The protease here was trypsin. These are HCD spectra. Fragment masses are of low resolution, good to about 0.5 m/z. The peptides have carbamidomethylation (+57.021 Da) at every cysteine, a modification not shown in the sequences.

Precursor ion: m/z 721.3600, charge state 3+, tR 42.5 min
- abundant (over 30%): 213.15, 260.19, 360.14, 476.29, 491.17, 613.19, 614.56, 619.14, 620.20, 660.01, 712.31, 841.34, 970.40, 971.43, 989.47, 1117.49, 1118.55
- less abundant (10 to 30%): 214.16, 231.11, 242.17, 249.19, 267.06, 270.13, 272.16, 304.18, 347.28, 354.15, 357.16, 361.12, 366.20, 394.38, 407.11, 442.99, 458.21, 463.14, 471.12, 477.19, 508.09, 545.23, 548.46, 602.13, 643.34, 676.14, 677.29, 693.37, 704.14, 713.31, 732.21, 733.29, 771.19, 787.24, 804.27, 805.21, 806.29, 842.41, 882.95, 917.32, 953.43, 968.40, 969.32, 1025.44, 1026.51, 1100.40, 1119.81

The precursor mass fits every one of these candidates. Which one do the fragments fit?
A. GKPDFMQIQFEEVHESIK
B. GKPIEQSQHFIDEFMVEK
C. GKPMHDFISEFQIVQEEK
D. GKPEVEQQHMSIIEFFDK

(A)

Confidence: confident, 99%
Explained peaks: 260.19 y2 | 347.28 y3 | 458.21 y4-H2O | 476.29 y4 | 545.23 b5 | 613.19 y5 | 660.01 y16^3 | 676.14 b6 | 712.31 y6 | 713.31 y6+i | 787.24 b7-NH3 | 804.27 b7 | 805.21 b7+i | 841.34 y7 | 842.41 y7+i | 882.95 y14^2 | 917.32 b8 | 970.40 y8 | 971.43 y8+i | 989.47 y16^2 | 1117.49 y9